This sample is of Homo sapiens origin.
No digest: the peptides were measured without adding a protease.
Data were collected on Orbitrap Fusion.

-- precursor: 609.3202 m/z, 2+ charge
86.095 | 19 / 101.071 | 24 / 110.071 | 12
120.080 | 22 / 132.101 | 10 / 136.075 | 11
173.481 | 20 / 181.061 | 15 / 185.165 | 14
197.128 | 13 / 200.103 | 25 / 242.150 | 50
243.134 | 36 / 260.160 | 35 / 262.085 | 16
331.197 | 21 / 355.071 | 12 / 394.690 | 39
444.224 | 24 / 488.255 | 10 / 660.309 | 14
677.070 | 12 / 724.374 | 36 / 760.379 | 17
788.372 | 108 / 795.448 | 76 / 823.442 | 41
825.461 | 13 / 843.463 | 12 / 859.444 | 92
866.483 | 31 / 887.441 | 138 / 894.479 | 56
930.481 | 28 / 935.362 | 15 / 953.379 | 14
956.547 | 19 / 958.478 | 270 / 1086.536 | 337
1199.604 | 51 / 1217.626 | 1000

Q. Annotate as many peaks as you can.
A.
| m/z | ion |
|---|---|
| 132.101 | y1 |
| 260.160 | y2 |
| 331.197 | y3 |
| 843.463 | y7 |
| 956.547 | y8 |
| 262.085 | b2 |
| 660.309 | b5 |
| 788.372 | b6 |
| 394.690 | b6++ |
| 887.441 | b7 |
| 444.224 | b7++ |
| 958.478 | b8 |
| 1086.536 | b9 |
| 242.150 | y2-H2O |
| 243.134 | y2-NH3 |
| 825.461 | y7-H2O |
| 724.374 | b6-CH4SO |
| 823.442 | b7-CH4SO |
| 894.479 | b8-CH4SO |
| 760.379 | a6 |
| 859.444 | a7 |
| 930.481 | a8 |
| 1217.626 | prec |
| 86.095 | immonium L/I |
| 101.071 | immonium Q |

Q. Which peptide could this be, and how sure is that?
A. NM[Oxidation]LREQVAQL
P(correct): 0.99

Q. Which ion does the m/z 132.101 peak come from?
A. Identity of m/z 132.101: y1 - the last residue (L), charge 1+.

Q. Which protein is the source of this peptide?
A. Transcription factor Jun (JUN, P05412), residues 299 to 308.